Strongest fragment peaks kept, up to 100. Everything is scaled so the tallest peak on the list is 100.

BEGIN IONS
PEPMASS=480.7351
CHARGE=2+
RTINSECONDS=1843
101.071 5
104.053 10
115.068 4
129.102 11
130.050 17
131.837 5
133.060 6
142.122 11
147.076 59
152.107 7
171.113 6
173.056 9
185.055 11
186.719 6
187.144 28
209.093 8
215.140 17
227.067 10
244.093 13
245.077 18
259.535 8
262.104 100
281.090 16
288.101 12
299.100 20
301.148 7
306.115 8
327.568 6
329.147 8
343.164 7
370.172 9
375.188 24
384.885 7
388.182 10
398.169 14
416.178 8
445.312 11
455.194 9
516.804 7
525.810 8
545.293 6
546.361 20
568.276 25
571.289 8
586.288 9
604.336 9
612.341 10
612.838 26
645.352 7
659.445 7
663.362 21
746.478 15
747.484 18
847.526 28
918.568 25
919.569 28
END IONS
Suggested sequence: GDGSVGLIDQ - 99%
Modifications: none
Elemental formula: C39H65N11O17
Share of listed intensity explained: 43%
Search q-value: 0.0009
From protein: Ribosome hibernation promoting factor (hpf, A0A0D8FUW9)
Residues: 167-176
Observed mass: 959.456 Da
Cleavage: one end was not made by the enzyme
Order not shown by the fragments: G1-D2, G3-V5, G6-L7
Fragment ions: 262.10 is y2 | 147.08 is y1 | 568.28 is b7-H2O | 375.19 is y3 | 299.10 is b4-H2O | 245.08 is y2-NH3 | 130.05 is y1-NH3 | 398.17 is b5-H2O | 244.09 is y2-H2O | 388.18 is a5 | 173.06 is b2 | 586.29 is b7 | 416.18 is b5 | 301.15 is internal GSVG | 171.11 is internal GL | 545.29 is y5 | 101.07 is imm Q

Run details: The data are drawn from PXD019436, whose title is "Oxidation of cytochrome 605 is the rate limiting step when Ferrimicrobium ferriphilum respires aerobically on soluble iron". The specimen is from Ferrimicrobium acidiphilum DSM 19497. Experimental condition: strain: DSM 19497; material: cells. The peptides result from digestion with trypsin. Recorded with HCD fragmentation (instrument: Orbitrap Fusion).